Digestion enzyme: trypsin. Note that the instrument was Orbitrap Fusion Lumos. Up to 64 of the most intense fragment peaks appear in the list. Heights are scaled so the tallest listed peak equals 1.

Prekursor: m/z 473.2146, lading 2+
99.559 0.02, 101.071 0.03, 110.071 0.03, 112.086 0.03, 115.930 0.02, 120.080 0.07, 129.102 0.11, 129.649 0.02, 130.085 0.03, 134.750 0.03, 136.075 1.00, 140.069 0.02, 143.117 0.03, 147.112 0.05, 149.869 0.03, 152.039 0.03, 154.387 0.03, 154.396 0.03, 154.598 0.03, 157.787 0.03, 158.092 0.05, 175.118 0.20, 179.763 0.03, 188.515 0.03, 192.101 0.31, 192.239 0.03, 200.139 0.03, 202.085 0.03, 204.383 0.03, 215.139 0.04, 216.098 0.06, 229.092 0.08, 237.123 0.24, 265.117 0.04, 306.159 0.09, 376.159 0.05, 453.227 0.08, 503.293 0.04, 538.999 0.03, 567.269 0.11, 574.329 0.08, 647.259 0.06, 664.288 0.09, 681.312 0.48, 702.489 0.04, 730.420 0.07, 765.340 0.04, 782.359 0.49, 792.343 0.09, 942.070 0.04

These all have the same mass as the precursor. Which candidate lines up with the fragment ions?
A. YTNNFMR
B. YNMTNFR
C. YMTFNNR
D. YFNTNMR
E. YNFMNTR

A. Matching b and y ions: 7 for A, 2 for B, 2 for C, 3 for D and 2 for E.

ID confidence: confident
Peaks accounted for: 175.12 y1; 306.16 y2; 453.23 y3; 567.27 y4; 681.31 y5; 782.36 y6; 265.12 b2; 158.09 y1-NH3; 664.29 y5-NH3; 765.34 y6-NH3; 237.12 a2; 216.10 int TN; 229.09 int NN; 376.16 int NNF; 112.09 imm R-NH3; 120.08 imm F; 136.08 imm Y